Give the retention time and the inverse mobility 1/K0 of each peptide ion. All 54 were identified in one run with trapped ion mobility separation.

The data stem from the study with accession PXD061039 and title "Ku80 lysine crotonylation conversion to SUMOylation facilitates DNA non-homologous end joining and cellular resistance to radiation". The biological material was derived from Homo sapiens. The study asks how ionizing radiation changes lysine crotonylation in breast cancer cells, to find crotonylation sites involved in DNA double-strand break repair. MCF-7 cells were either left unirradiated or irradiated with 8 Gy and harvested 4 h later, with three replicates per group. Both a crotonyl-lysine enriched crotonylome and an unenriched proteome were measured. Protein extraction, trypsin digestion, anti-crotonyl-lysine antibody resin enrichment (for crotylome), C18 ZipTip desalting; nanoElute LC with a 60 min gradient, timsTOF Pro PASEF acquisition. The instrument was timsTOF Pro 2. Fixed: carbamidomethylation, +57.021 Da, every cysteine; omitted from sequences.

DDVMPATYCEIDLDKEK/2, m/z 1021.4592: 40.6 min, 1/K0 1.209
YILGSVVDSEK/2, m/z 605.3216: 32.0 min, 1/K0 0.957
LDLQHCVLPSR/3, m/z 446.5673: 27.7 min, 1/K0 0.768
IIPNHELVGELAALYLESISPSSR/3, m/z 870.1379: 82.8 min, 1/K0 0.996
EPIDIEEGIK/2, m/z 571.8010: 31.1 min, 1/K0 0.878
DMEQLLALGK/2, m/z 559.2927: 56.4 min, 1/K0 0.895
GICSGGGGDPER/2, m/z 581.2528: 4.7 min, 1/K0 0.864
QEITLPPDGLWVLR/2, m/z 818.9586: 77.1 min, 1/K0 1.060
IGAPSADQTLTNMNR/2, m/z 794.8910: 26.2 min, 1/K0 1.042
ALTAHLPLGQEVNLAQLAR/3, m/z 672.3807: 60.5 min, 1/K0 0.894
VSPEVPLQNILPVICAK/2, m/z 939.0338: 77.5 min, 1/K0 1.166
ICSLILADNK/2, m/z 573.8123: 29.2 min, 1/K0 0.912
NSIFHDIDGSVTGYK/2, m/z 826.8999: 37.4 min, 1/K0 1.073
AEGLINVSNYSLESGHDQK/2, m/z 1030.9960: 35.4 min, 1/K0 1.249
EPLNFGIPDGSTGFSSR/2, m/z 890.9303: 55.3 min, 1/K0 1.106
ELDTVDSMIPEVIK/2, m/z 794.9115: 65.9 min, 1/K0 1.070
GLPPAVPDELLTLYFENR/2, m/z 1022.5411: 83.6 min, 1/K0 1.208
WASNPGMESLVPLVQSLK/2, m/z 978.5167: 77.8 min, 1/K0 1.186
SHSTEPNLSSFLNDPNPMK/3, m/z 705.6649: 48.6 min, 1/K0 0.885
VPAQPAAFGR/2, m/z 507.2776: 24.2 min, 1/K0 0.860
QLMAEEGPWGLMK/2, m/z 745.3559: 57.1 min, 1/K0 1.017
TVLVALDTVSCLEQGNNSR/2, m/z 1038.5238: 59.9 min, 1/K0 1.284
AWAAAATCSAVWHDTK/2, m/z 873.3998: 28.4 min, 1/K0 1.165
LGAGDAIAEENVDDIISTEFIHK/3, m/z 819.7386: 71.2 min, 1/K0 1.030
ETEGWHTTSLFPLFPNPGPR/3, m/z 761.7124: 70.4 min, 1/K0 0.939
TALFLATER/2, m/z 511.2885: 30.9 min, 1/K0 0.868
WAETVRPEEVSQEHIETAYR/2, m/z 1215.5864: 30.0 min, 1/K0 1.274
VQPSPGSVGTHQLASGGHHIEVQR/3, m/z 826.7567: 12.5 min, 1/K0 1.041
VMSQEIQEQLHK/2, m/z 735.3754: 15.8 min, 1/K0 1.038
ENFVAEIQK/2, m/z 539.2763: 25.2 min, 1/K0 0.880
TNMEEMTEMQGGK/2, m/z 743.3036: 18.2 min, 1/K0 0.985
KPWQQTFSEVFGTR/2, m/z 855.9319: 48.2 min, 1/K0 1.089
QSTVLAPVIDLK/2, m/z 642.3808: 51.4 min, 1/K0 0.978
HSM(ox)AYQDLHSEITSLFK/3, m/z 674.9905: 50.0 min, 1/K0 0.910
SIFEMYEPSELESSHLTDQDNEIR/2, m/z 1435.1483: 61.1 min, 1/K0 1.353
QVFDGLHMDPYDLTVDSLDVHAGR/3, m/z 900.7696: 69.9 min, 1/K0 1.103
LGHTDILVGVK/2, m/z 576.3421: 22.6 min, 1/K0 0.920
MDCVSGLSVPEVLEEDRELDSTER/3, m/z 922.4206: 61.4 min, 1/K0 0.961
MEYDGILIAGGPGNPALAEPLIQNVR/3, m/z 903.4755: 78.3 min, 1/K0 1.135
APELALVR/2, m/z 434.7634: 25.9 min, 1/K0 0.802
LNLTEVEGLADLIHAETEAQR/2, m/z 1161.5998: 78.8 min, 1/K0 1.350
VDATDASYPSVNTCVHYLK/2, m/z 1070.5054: 34.2 min, 1/K0 1.220
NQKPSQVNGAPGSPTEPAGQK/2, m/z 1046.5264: 6.2 min, 1/K0 1.166
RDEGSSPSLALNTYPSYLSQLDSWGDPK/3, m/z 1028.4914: 74.5 min, 1/K0 1.055
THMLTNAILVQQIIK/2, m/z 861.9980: 53.1 min, 1/K0 1.125
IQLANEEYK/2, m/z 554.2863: 15.0 min, 1/K0 0.909
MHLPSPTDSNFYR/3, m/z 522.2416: 34.0 min, 1/K0 0.794
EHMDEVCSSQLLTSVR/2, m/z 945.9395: 33.4 min, 1/K0 1.148
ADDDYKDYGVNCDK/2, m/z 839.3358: 10.0 min, 1/K0 1.079
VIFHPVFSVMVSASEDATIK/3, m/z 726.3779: 88.1 min, 1/K0 0.910
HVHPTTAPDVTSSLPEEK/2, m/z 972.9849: 15.8 min, 1/K0 1.171
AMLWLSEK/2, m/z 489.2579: 38.8 min, 1/K0 0.842
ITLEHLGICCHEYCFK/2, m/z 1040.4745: 38.9 min, 1/K0 1.236
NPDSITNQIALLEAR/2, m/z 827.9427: 56.0 min, 1/K0 1.067